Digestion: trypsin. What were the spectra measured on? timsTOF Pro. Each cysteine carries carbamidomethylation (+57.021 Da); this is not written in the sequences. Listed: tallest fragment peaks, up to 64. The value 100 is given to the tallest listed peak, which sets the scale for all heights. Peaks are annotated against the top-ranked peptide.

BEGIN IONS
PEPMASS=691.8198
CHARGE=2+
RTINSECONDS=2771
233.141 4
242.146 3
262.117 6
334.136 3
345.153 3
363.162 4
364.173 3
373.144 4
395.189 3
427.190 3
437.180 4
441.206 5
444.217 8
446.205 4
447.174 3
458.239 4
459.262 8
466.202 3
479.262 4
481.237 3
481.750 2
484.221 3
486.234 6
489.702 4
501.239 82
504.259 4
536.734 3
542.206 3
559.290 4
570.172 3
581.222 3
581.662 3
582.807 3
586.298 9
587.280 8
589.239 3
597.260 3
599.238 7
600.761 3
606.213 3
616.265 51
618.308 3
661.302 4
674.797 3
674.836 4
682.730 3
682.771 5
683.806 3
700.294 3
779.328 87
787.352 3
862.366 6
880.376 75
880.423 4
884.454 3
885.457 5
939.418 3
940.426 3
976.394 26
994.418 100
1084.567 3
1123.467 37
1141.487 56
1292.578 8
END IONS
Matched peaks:
444.217,y_4
501.239,y_5 +G
616.265,y_6 +D
779.328,y_7 +Y
880.376,y_8 +T
994.418,y_9 +N
1141.487,y_10 +F
242.146,b_3 +AGI
939.418,b_9
427.190,y_4-NH3
599.238,y_6-NH3
862.366,y_8-H2O
1123.467,y_10-H2O
486.234,b_5-NH3
586.298,b_6-H2O
587.280,b_6-NH3
262.117,int. FN
345.153,int. FNT-H2O
363.162,int. FNT
940.426,b_9 13C
Possible identities:
1. AGIFNTYDGPDGR	near certain, 99%
PTMs: none | Calculated mass: 1381.6262 Da | Explained intensity: 76% | From protein: Immunoglobulin domain-containing protein (A0A8C2HXB2) | Position in protein: 173-185 | Precursor neutral mass: 1381.625 Da | Stretches of unproven order: A1-I3, P10-R13